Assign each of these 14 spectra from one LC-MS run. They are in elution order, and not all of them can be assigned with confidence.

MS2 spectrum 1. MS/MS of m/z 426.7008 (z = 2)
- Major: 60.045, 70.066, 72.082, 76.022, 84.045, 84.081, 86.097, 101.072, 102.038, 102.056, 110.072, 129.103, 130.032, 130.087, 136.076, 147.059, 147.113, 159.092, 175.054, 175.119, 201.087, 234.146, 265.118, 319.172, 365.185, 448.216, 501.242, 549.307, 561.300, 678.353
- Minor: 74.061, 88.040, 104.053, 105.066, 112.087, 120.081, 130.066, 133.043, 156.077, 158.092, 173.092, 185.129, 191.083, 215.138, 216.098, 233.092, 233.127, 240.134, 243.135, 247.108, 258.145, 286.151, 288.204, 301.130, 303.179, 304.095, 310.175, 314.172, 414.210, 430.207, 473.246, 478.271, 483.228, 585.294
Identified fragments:
147.113 → y1 +K
234.146 → y2 +S
365.185 → y3 +M
478.271 → y4 +I
549.307 → y5 +A
678.353 → y6 +E
175.054 → b2 +CA
304.095 → b3 +E
129.103 → y1-H2O
130.087 → y1-NH3
76.022 → a1
147.059 → a2
314.172 → int(EAI)
60.045 → imm(S)
84.045 → imm(E-H2O)
84.081 → imm(K-NH3)
86.097 → imm(L/I)
102.056 → imm(E)
104.053 → imm(M)
Sequence: CAEAIMSK 99%
PTMs: none
Monoisotopic mass: 851.3881 Da
Backbone bonds with an ion: 6 of 7
Precursor neutral mass: 851.387 Da

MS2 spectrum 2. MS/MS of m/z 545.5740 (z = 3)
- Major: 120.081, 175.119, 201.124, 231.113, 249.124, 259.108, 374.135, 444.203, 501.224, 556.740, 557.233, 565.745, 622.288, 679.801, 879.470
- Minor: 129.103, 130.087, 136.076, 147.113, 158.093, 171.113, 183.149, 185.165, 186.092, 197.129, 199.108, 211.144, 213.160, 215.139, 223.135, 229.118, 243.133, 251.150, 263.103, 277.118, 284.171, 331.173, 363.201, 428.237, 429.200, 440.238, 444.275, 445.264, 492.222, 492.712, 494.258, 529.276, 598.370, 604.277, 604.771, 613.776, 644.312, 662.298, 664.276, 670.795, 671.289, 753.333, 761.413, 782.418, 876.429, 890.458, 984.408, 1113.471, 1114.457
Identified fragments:
175.119 → y1 +R
445.264 → y3 +NR
223.135 → y3^2+
331.173 → y5^2+ +SE
444.203 → y7^2+ +N[-17.0265]E
501.224 → y8^2+ +N
565.745 → y9^2+ +E
622.288 → y10^2+ +L
679.801 → y11^2+ +D
753.333 → y12^2+ +F
277.118 → b2 +EF
158.093 → y1-NH3
428.237 → y3-NH3
644.312 → y5-NH3
984.408 → y8-NH3
492.222 → y8-H2O^2+
492.712 → y8-NH3^2+
556.740 → y9-H2O^2+
557.233 → y9-NH3^2+
613.776 → y10-NH3^2+
670.795 → y11-H2O^2+
671.289 → y11-NH3^2+
259.108 → b2-H2O
374.135 → b3-H2O
249.124 → a2
201.124 → int(DL-CO)
215.139 → int(LE-CO)
229.118 → int(DL)
243.133 → int(LE)
263.103 → int(FD)
120.081 → imm(F)
Sequence: EFDLENN[-17.0265]ESENRR 70%
Precursor neutral mass: 1633.700 Da

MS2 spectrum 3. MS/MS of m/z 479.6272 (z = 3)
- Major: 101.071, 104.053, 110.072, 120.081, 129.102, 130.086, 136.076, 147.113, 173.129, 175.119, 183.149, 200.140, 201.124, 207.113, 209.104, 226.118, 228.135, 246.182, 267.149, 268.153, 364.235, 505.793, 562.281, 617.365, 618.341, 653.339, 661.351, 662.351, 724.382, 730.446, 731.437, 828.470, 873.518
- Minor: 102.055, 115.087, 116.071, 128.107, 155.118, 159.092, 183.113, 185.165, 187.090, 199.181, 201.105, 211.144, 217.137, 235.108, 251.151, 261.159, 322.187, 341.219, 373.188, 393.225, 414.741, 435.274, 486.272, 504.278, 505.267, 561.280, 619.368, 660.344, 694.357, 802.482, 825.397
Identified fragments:
147.113 → y1 +K
246.182 → y2 +V
802.482 → y7
873.518 → y8 +A
505.793 → y9^2+ +H
201.124 → b2 +TV
129.102 → y1-H2O
130.086 → y1-NH3
183.113 → b2-H2O
173.129 → a2
209.104 → int(HA)
226.118 → int(PQ)
251.151 → int(LH)
261.159 → int(FI)
322.187 → int(LHA)
364.235 → int(LLH)
373.188 → int(PQF)
393.225 → int(LHAA)
435.274 → int(LLHA)
486.272 → int(PQFI)
101.071 → imm(Q)
110.072 → imm(H)
120.081 → imm(F)
Sequence: TVLLHAAPQFIVK 98%
PTMs: none
Monoisotopic mass: 1435.8551 Da
Backbone bonds with an ion: 6 of 12
Precursor neutral mass: 1435.860 Da

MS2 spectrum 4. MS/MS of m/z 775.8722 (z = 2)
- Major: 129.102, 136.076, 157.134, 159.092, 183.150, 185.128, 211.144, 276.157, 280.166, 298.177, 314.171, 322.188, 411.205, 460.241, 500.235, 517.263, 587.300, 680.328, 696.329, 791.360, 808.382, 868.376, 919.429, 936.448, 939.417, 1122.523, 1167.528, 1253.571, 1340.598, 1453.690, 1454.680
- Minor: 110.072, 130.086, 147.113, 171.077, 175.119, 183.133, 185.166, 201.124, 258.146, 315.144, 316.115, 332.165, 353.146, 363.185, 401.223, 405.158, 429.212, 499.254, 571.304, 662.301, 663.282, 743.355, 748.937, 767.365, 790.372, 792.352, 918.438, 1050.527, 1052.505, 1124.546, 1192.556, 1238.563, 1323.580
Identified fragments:
147.113 → y1 +K
276.157 → y2 +E
363.185 → y3 +S
460.241 → y4 +P
517.263 → y5 +G
680.328 → y6 +Y
808.382 → y7 +Q
936.448 → y8 +Q
1122.523 → y9 +W
1253.571 → y10 +M
1340.598 → y11 +S
1453.690 → y12 +L
211.144 → b2 +PL
298.177 → b3 +S
429.212 → b4 +M
743.355 → b6 +WQ
129.102 → y1-H2O
130.086 → y1-NH3
258.146 → y2-H2O
499.254 → y5-H2O
500.235 → y5-NH3
790.372 → y7-H2O
791.360 → y7-NH3
918.438 → y8-H2O
919.429 → y8-NH3
1323.580 → y11-NH3
280.166 → b3-H2O
411.205 → b4-H2O
183.150 → a2
401.223 → a4
767.365 → p-NH3^2+
201.124 → int(LS)
315.144 → int(WQ)
332.165 → int(LSM)
405.158 → int(SMW)
136.076 → imm(Y)
159.092 → imm(W)
Sequence: PLSMWQQYGPSEK 99%
PTMs: none
Monoisotopic mass: 1549.7235 Da
Backbone bonds with an ion: 12 of 12
Precursor neutral mass: 1549.730 Da

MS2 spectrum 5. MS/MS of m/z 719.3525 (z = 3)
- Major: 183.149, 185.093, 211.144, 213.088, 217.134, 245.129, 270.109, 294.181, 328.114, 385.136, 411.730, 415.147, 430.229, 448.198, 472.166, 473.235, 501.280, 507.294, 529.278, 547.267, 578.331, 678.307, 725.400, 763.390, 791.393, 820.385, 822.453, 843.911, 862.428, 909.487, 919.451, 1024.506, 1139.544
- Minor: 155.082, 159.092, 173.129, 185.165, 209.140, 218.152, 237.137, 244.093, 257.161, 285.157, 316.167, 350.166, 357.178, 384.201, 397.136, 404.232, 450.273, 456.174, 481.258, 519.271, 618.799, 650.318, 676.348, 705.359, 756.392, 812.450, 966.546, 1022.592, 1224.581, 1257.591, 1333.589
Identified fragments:
294.181 → y2 +FK
450.273 → y4 +GV
507.294 → y5 +G
578.331 → y6 +A
725.400 → y7 +F
822.453 → y8 +P
411.730 → y8^2+
909.487 → y9 +S
1024.506 → y10 +D
1139.544 → y11 +D
618.799 → y12^2+ +P
448.198 → b3 +YFH
547.267 → b4 +V
678.307 → b5 +M
791.393 → b6 +I
862.428 → b7 +A
919.451 → b8 +G
1333.589 → b12
519.271 → a4
155.082 → int(GP)
185.093 → int(SP)
209.140 → int(HV-CO)
213.088 → int(PD)
217.134 → int(PF-CO)
237.137 → int(HV)
245.129 → int(PF)
270.109 → int(GPD)
285.157 → int(AGGV)
316.167 → int(MIA)
328.114 → int(PDD)
384.201 → int(FHV)
385.136 → int(GPDD)
415.147 → int(PDDS)
481.258 → int(HVMI)
529.278 → int(PFAGGV)
Sequence: YFHVMIAGPDDSPFAGGVFK picked at isotope +1 99%
PTMs: none
Monoisotopic mass: 2154.0244 Da
Backbone bonds with an ion: 15 of 19
Precursor neutral mass: 2155.036 Da (M+1 peak)

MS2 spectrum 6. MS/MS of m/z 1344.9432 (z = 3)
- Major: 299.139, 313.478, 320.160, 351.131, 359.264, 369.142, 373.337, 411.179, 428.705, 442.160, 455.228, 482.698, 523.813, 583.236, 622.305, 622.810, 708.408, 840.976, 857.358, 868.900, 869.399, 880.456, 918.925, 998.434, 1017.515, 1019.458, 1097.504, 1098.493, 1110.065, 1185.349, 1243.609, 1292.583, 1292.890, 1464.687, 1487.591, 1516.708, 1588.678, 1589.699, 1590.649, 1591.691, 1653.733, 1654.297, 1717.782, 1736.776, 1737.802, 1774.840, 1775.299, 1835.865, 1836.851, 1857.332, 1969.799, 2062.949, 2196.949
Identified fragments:
359.264 → y3 +IVK
708.408 → y5 +YW
880.456 → y7 +GD
1017.515 → y8 +H
1243.609 → y10 +PE
622.305 → y10^2+
1516.708 → y13 +GTD
1736.776 → y15 +GY
868.900 → y15^2+
1835.865 → y16 +V
1464.687 → y26^2+
320.160 → b3 +GVY
1969.799 → b17
1098.493 → b19^2+ +LL
442.160 → int(YYD)
622.810 → y10^2+ isotope
869.399 → y15^2+ isotope
Sequence: GVYYDEEC[+57.0215]SSEELDHGVLLVGYGTDPEHGDYWIVK picked at isotope +2 90%
PTMs: carbamidomethylation on C8
Monoisotopic mass: 4029.7891 Da
Backbone bonds with an ion: 11 of 34
Precursor neutral mass: 4031.808 Da (M+2 peak)

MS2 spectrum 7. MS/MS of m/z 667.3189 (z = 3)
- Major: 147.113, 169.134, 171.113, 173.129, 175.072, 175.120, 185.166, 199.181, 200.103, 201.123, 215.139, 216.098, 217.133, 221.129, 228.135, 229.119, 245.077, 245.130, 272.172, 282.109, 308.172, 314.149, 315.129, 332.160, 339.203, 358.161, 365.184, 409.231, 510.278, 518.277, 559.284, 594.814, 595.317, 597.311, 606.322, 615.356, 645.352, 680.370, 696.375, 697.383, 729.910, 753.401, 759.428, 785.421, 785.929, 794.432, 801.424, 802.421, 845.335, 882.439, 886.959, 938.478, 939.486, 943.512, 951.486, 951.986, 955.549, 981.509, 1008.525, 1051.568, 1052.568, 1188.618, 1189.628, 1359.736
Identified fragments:
147.113 → y1 +K
365.184 → y3 +SM
753.401 → y6 +FLQ
882.439 → y7 +E
981.509 → y8 +V
216.098 → b2 +SQ
Sequence: SQAQSC[+57.0215]ENLVEFLQSMK picked at isotope +1 90%
PTMs: carbamidomethylation on C6
Monoisotopic mass: 1997.9187 Da
Backbone bonds with an ion: 6 of 16
Precursor neutral mass: 1998.935 Da (M+1 peak)

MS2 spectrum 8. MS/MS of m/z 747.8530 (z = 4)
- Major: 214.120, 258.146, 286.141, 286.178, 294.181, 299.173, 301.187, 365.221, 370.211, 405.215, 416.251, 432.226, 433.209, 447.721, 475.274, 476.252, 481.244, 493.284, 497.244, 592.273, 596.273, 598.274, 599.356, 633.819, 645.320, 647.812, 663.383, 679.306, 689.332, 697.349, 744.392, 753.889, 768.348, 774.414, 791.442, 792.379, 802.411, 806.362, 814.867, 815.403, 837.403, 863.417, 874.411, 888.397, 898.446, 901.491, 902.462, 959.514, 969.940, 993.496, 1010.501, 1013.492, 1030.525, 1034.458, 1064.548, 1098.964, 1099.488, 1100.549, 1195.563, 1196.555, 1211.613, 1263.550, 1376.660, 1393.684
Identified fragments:
294.181 → y2 +FK
365.221 → y3 +A
493.284 → y4 +Q
663.383 → y6 +GI
791.442 → y7 +Q
806.362 → y13^2+
214.120 → b2 +NV
1263.550 → b10
1376.660 → b11 +L
814.867 → b13^2+ +HD
888.397 → b14^2+ +F
969.940 → b15^2+ +Y
1034.458 → b16^2+ +E
1098.964 → b17^2+ +E
476.252 → y4-NH3
774.414 → y7-NH3
902.462 → y8-H2O
1195.563 → y10-NH3
598.274 → y10-NH3^2+
299.173 → int(QGI)
370.211 → int(GIQA)
Sequence: NVNYHSFC[+57.0215]QLLHDFYEEQGIQAFK picked at isotope +1 99%
PTMs: carbamidomethylation on C8
Monoisotopic mass: 2986.3708 Da
Backbone bonds with an ion: 12 of 23
Precursor neutral mass: 2987.383 Da (M+1 peak)

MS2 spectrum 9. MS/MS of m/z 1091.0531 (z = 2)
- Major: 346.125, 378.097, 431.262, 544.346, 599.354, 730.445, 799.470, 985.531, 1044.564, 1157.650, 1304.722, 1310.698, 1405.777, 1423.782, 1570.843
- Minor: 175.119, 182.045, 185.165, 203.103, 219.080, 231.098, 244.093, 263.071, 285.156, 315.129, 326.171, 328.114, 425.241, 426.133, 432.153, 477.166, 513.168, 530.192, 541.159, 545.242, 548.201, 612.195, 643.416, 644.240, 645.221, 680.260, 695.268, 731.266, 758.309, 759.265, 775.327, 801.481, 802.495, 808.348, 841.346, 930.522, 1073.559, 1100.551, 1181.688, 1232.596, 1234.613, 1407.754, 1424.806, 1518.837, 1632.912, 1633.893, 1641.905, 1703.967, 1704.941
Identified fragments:
431.262 → y4
544.346 → y5 +L
643.416 → y6 +V
730.445 → y7 +S
801.481 → y8 +A
930.522 → y9 +E
1044.564 → y10 +N
1157.650 → y11 +L
1304.722 → y12 +F
1405.777 → y13 +T
1518.837 → y14 +L
1632.912 → y15 +N
231.098 → b2 +TE
346.125 → b3 +D
477.166 → b4 +M
548.201 → b5 +A
775.327 → b7 +NL
328.114 → b3-H2O
530.192 → b5-H2O
644.240 → b6-H2O
645.221 → b6-NH3
758.309 → b7-NH3
203.103 → a2
285.156 → int(LGN)
315.129 → int(NEA)
432.153 → int(DMAN)
Sequence: TEDMANLTFLNEASVLGNLK picked at isotope +1 99%
PTMs: none
Monoisotopic mass: 2179.0831 Da
Backbone bonds with an ion: 15 of 19
Precursor neutral mass: 2180.092 Da (M+1 peak)

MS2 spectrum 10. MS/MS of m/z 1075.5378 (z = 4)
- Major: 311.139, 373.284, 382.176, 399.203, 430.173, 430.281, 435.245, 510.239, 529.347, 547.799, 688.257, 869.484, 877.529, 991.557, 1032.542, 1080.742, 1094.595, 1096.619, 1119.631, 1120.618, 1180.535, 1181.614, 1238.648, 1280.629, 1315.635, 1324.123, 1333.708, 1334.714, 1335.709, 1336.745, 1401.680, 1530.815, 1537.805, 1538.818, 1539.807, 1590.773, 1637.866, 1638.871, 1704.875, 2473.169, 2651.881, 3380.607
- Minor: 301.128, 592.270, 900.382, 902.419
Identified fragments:
430.281 → y4
529.347 → y5 +V
869.484 → y9
435.245 → y9^2+
1094.595 → y11 +PQ
547.799 → y11^2+
1181.614 → y12 +S
1238.648 → y13 +G
1539.807 → y16 +TSL
301.128 → b2 +WN
430.173 → b3 +E
688.257 → b5 +EE
1333.708 → y14-H2O
1334.714 → y14-NH3
1704.875 → y32-H2O^2+
311.139 → int(YF)
1335.709 → y14-NH3 isotope
Sequence: WNEEEPSQFAIQYFQHPVQISSLTSLGSPQPGADVLAAR picked at isotope +1 40%; or WNEEEPSQFAIQ[+0.9840]YFQHPVQISSLTSLGSPQPGADVLAAR 15%; or WNEEEPSQ[+0.9840]FAIQYFQHPVQISSLTSLGSPQPGADVLAAR 10%; or WNEEEPSQFAIQYFQ[+0.9840]HPVQISSLTSLGSPQPGADVLAAR 10%
Precursor neutral mass: 4298.122 Da (M+1 peak)

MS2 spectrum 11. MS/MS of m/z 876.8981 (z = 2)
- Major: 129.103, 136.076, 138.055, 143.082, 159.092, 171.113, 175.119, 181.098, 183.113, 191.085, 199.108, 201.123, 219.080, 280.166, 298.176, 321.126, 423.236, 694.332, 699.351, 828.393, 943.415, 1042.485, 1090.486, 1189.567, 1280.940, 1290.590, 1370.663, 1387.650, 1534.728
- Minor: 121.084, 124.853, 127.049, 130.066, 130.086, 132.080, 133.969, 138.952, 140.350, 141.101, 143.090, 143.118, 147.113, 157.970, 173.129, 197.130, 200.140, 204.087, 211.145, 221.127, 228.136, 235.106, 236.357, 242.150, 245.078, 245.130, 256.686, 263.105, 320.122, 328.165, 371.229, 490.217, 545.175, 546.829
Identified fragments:
175.119 → y1 +R
423.236 → y3 +TF
699.351 → y5 +FE
828.393 → y6 +E
943.415 → y7 +D
1090.486 → y8 +F
1189.567 → y9 +V
1290.590 → y10 +T
1387.650 → y11 +P
694.332 → y11^2+
1534.728 → y12 +F
219.080 → b2 +SM
191.085 → a2
171.113 → int(PT-CO)
173.129 → int(TV-CO)
181.098 → int(PT-H2O)
183.113 → int(TV-H2O)
199.108 → int(PT)
201.123 → int(TV)
235.106 → int(FD-CO)
245.078 → int(DE)
245.130 → int(FP)
263.105 → int(FD)
280.166 → int(PTV-H2O)
298.176 → int(PTV)
Sequence: SMFPTVFDEFETFR 99%
PTMs: none
Monoisotopic mass: 1751.7865 Da
Backbone bonds with an ion: 10 of 13
Precursor neutral mass: 1751.782 Da

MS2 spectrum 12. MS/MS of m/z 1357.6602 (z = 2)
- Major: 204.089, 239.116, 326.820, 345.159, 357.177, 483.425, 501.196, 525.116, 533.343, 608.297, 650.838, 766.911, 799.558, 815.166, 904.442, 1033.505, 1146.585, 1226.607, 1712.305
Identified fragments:
904.442 → y8
1033.505 → y9 +E
1146.585 → y10 +I
345.159 → b3 +MVN
357.177 → int(NIE)
Sequence: MVNIEYEVFDDVLIEPTVNSMQK picked at isotope +1 60%
Precursor neutral mass: 2713.306 Da (M+1 peak)

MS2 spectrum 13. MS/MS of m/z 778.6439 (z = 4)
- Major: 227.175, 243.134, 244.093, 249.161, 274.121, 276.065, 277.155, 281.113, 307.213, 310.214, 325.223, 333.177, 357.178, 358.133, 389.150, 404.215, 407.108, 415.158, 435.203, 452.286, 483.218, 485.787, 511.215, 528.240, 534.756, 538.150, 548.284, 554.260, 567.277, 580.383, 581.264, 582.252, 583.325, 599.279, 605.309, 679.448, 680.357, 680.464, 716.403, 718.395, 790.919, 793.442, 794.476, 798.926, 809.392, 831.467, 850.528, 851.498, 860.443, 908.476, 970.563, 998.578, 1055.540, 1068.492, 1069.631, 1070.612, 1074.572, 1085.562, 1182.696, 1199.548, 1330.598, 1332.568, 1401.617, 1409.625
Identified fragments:
333.177 → y3 +GEK
404.215 → y4 +A
567.277 → y5 +Y
680.357 → y6 +I
793.442 → y7 +I
908.476 → y8 +D
1068.492 → y9 +C[+57.0215]
534.756 → y9^2+
1199.548 → y10 +M
1330.598 → y11 +M
1401.617 → y12 +A
325.223 → b3 +KPV
580.383 → b6 +IAA
679.448 → b7 +V
794.476 → b8 +N[+0.9840]
851.498 → b9 +G
998.578 → b10 +F
1182.696 → b12 +AL
798.926 → b17^2+
307.213 → b3-H2O
583.325 → b12-NH3^2+
227.175 → int(II)
243.134 → int(EL)
244.093 → int(NE)
249.161 → int(IY-CO)
276.065 → int(C[+57.0215]D)
277.155 → int(IY)
310.214 → int(PVI)
357.178 → int(NEL)
389.150 → int(C[+57.0215]DI)
407.108 → int(MC[+57.0215]D)
452.286 → int(PVIAA)
538.150 → int(MMC[+57.0215]D)
Sequence: KPVIAAVN[+0.9840]GFALGGGNELAMMC[+57.0215]DIIYAGEK picked at isotope +1 90%
PTMs: deamidation on N8 and carbamidomethylation on C22
Monoisotopic mass: 3109.5287 Da
Backbone bonds with an ion: 18 of 29
Precursor neutral mass: 3110.546 Da (M+1 peak)

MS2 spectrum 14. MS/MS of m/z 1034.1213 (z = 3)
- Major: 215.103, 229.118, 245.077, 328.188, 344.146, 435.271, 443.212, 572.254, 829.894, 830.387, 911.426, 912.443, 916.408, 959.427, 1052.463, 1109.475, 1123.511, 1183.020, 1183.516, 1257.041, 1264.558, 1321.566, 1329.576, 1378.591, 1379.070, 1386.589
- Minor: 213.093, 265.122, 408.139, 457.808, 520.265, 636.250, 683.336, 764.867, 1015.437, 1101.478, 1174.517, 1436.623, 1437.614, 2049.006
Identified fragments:
435.271 → y3 +LFR
911.426 → y7
1123.511 → y9 +PD
829.894 → y13^2+
959.427 → y16^2+ +SGD
1052.463 → y18^2+ +GE
1109.475 → y19^2+ +N
1183.020 → y20^2+ +F
1264.558 → y21^2+ +Y
1386.589 → y23^2+ +DE
229.118 → b2 +DL
328.188 → b3 +V
443.212 → b4 +D
572.254 → b5 +E
1015.437 → y17-NH3^2+
1174.517 → y20-NH3^2+
215.103 → int(VD)
245.077 → int(DE)
344.146 → int(VDE)
408.139 → int(DEY)
1183.516 → y20^2+ isotope
Sequence: DLVDEYFNGESGDMFTRPDETMDLFR picked at isotope +1 90%
PTMs: none
Monoisotopic mass: 3098.3274 Da
Backbone bonds with an ion: 12 of 25
Precursor neutral mass: 3099.342 Da (M+1 peak)

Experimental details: Protease for the digest: trypsin. Peptide fragmentation: HCD.